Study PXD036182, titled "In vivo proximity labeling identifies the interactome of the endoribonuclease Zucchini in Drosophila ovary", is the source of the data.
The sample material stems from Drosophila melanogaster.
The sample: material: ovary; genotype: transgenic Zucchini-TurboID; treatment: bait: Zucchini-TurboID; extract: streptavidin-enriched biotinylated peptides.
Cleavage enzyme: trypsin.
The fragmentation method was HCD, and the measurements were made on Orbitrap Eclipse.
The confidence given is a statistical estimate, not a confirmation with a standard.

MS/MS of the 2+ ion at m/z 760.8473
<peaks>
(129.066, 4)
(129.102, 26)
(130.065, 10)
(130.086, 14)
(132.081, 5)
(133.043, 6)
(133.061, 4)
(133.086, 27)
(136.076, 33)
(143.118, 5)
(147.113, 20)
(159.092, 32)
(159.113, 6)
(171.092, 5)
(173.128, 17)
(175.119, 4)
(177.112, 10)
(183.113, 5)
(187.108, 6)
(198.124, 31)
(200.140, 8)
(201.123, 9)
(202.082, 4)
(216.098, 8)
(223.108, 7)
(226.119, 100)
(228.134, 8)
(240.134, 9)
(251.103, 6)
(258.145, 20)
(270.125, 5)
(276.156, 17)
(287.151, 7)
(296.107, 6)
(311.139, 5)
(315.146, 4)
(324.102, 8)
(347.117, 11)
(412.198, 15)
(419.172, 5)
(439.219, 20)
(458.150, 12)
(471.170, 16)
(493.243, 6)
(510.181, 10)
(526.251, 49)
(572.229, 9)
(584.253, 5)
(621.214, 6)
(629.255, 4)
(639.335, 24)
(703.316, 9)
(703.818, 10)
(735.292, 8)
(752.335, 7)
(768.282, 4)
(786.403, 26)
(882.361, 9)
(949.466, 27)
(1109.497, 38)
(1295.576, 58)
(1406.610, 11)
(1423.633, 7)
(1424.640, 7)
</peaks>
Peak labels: 129.102 [y1-H2O+], 130.086 [y1-NH3+], 133.043 [C(cam) immonium], 136.076 [Y immonium], 147.113 [y1+], 159.092 [W immonium], 173.128 [LS-CO internal], 183.113 [LS-H2O internal], 198.124 [a2+], 201.123 [LS internal], 223.108 [SY-CO internal], 226.119 [b2+], 251.103 [SY internal], 258.145 [y2-H2O+], 276.156 [y2+], 287.151 [QW-CO internal], 296.107 [C[+57.0215]Y-CO internal], 311.139 [YF internal], 315.146 [QW internal], 324.102 [C[+57.0215]Y internal], 347.117 [WC[+57.0215] internal], 412.198 [b3+], 439.219 [y3+], 471.170 [C[+57.0215]YF internal], 510.181 [WC[+57.0215]Y internal], 526.251 [y4+], 572.229 [b4+], 584.253 [C[+57.0215]YFL internal], 639.335 [y5+], 703.316 [y10-H2O++], 703.818 [y10-H2O++ 13C], 735.292 [b5+], 752.335 [parent-NH3++], 786.403 [y6+], 882.361 [b6+], 949.466 [y7+], 1109.497 [y8+], 1295.576 [y9+], 1406.610 [y10-NH3+], 1423.633 [y10+], 1424.640 [y10+ 13C]
Likeliest peptide: PQWC[+57.0215]YFLSYEK, almost certain, 99%
Calculated mass: 1519.6806 Da
Mass error: -0.4 ppm
Share of listed intensity explained: 82%
Cleavages seen: 10 of 10
Neutral mass: 1519.680 Da
Peptide ends: one end was not made by the enzyme
Order not shown by the fragments: none